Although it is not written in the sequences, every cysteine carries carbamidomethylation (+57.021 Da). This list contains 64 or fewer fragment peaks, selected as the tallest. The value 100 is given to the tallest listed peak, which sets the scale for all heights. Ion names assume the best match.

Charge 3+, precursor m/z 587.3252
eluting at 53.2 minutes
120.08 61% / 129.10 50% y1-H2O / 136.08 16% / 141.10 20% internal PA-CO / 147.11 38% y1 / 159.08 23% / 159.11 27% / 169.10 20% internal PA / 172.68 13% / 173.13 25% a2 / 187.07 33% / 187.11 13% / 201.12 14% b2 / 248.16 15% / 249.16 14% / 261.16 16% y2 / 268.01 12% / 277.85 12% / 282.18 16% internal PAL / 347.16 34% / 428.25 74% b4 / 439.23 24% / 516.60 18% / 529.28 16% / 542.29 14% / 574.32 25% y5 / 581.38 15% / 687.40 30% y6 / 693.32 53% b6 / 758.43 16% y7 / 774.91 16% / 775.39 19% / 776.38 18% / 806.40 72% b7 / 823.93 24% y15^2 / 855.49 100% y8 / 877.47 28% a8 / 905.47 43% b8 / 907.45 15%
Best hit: ISQVQDIVPALELANK, carrying a sodium ion in place of a proton (+21.982 Da) at an undetermined site
Confidence: 0.90
Not ruled out: none
Measured neutral mass: 1758.954 Da

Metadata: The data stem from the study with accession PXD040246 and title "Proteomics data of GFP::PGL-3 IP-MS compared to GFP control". The biological source of the sample is Caenorhabditis elegans. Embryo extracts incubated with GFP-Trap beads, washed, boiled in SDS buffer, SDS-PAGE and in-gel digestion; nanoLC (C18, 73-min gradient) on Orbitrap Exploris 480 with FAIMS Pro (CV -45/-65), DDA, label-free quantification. Recorded for this sample: material: embryos; treatment: heat stress (26 °C); extract: GFP-Trap immunoprecipitation. Proteins were proteolysed with trypsin. Fragmentation was carried out by HCD, with Orbitrap Exploris 480 as the instrument.